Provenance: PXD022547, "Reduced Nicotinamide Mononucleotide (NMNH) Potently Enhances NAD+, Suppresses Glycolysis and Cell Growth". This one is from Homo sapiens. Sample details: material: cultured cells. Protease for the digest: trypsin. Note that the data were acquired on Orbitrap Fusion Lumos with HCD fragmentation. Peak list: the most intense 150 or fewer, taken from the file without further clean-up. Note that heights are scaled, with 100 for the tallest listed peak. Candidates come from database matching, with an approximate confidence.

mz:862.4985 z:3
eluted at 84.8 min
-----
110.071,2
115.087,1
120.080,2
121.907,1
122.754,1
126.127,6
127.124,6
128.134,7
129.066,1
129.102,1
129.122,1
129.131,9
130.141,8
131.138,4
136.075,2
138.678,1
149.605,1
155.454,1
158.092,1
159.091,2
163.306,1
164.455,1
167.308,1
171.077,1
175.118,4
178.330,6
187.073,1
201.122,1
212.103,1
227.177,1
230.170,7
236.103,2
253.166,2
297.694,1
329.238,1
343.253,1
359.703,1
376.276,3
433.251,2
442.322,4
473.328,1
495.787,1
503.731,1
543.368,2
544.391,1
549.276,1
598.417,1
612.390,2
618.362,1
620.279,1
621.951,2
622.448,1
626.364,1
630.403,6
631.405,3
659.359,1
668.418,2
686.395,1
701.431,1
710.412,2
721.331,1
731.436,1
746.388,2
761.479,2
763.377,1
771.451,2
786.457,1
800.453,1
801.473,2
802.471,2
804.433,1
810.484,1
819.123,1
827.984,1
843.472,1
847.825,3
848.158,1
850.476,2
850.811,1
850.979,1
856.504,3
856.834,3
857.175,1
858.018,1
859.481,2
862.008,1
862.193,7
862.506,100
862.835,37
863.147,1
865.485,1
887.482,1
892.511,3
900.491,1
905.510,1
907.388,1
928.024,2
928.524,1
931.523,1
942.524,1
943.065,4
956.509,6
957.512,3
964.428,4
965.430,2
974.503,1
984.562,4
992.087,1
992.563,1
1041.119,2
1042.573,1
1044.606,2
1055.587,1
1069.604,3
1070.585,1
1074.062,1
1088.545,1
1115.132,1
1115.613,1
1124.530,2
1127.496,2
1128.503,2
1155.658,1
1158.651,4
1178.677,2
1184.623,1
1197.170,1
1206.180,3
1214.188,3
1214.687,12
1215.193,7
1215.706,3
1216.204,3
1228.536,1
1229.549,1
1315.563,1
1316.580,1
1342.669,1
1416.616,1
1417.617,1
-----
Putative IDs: {"LRSGGTEGLLAEK[+229.1629]LEALITQTR": "secure"}
Calculated mass: 2584.4751 Da
Precursor error: -0.6 ppm
Cleavages seen: 15 of 21
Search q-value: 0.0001
Protein match: Signal recognition particle subunit SRP68 (SRP68, Q9UHB9)
Protein positions: 265-286
Organism: Homo sapiens
Measured neutral mass: 2584.474 Da
Residues whose order the peaks leave open: L1-R2, G4-E7, G8-L9, T19-Q20
Peak labels:
y1 175.12
y5 618.36
y6 731.44
y7 802.47
y8 931.52
y9 1044.61
y10++ 701.43
y12++ 801.47
y13++ 858.02
y15++ 943.07
y19++ 1115.13
y20++ 1158.65
b10 984.56
b11 1055.59
b12 1184.62
b13++ 771.45
b14++ 827.98
b15++ 892.51
b16++ 928.02
b18++ 1041.12
b20++ 1155.66
b21++ 1206.18
y1-NH3 158.09
b2-NH3 253.17
b21-H2O++ 1197.17
parent-H2O+++ 856.50
whole tag 230.17
tag reporter 126.13
tag reporter 127.12
tag reporter 128.13
tag reporter 129.13
tag reporter 130.14
tag reporter 131.14
parent-H2O+++ isotope 856.83
parent-H2O+++ 2nd isotope 857.18
b16++ isotope 928.52